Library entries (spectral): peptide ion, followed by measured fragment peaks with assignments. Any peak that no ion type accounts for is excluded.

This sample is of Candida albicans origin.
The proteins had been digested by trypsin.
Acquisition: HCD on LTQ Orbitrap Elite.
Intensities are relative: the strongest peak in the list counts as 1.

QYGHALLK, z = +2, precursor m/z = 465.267
101.072 0.211 = a1
110.072 0.829 = immonium H
129.103 0.992 = y1-H2O
130.087 0.876 = y1-NH3
136.077 0.390 = immonium Y
147.114 1.000 = y1
167.094 0.093 = int(GH-CO)
195.089 0.116 = int(GH)
234.604 0.074 = b4-H2O++
260.198 0.304 = y2
264.136 0.183 = a2
266.126 0.241 = int(GHA)
270.123 0.194 = b5-H2O++
274.120 0.081 = b2-H2O
326.666 0.103 = b6-H2O++
373.283 0.105 = y3
379.210 0.158 = int(GHAL)
444.320 0.156 = y4
456.264 0.209 = prec-H2O++
456.757 0.317 = prec-NH3++
468.204 0.110 = b4-H2O
469.186 0.354 = b4-NH3
539.239 0.278 = b5-H2O
540.225 0.663 = b5-NH3
638.405 0.210 = y6
652.322 0.185 = b6-H2O
653.309 0.429 = b6-NH3
766.396 0.081 = b7-NH3
801.465 0.082 = y7
Match confidence: 99%

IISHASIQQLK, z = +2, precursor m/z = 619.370
101.072 0.528 = immonium Q
110.072 0.829 = immonium H
129.103 1.000 = y1-H2O
130.087 0.428 = y1-NH3
147.114 0.870 = y1
199.182 0.831 = a2
227.177 0.309 = b2
260.198 0.238 = y2
462.769 0.506 = y8++
506.286 0.502 = y9++
716.434 0.464 = y6
850.482 0.225 = b8
1011.566 0.475 = y9
Match confidence: 99%

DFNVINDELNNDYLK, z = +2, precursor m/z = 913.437
102.056 0.128 = immonium E
120.082 0.633 = immonium F
129.103 0.563 = y1-H2O
130.087 0.225 = y1-NH3
136.077 1.000 = immonium Y
147.114 0.377 = y1
235.109 0.588 = a2
260.198 0.112 = y2
263.104 0.404 = b2
377.147 0.689 = b3
879.462 0.116 = y7
1237.572 0.306 = y10
Match confidence: 98%

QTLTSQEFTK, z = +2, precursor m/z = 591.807
101.072 0.500 = a1
102.056 0.139 = immonium E
120.082 0.232 = immonium F
129.103 1.000 = y1-H2O
130.087 0.372 = y1-NH3
147.114 0.651 = y1
212.104 0.146 = b2-H2O
230.114 0.082 = b2
248.162 0.154 = y2
361.185 0.111 = y6-H2O++
395.232 0.101 = y3
582.804 0.175 = prec-H2O++
739.368 0.186 = y6
840.413 0.223 = y7
953.499 0.119 = y8
Match confidence: 99%